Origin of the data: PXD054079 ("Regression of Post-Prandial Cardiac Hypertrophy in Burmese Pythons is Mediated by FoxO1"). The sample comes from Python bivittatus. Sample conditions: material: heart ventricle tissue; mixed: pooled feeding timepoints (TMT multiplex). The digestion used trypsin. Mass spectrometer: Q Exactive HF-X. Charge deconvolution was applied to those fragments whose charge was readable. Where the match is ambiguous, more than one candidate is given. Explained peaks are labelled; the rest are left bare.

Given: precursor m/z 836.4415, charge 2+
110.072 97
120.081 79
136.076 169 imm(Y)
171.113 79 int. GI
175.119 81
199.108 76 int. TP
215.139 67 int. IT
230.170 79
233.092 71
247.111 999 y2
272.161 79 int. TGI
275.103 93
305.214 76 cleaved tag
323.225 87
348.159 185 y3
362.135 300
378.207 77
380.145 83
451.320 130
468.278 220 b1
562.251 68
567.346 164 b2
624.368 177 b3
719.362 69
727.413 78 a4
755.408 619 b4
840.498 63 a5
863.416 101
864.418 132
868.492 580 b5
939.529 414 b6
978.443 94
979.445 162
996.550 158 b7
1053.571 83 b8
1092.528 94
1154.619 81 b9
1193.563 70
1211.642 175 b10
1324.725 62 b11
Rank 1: (+304.21)-YVGMIAGGTGITPM - 0.99
Modified residues: a TMTpro tag on the N-terminus
Mass error: -0.7 ppm
Matched intensity: 70%
Cleavages seen: 12 of 13
Cleavage: one end was not made by the enzyme
Residues the ladder does not order: P13-M14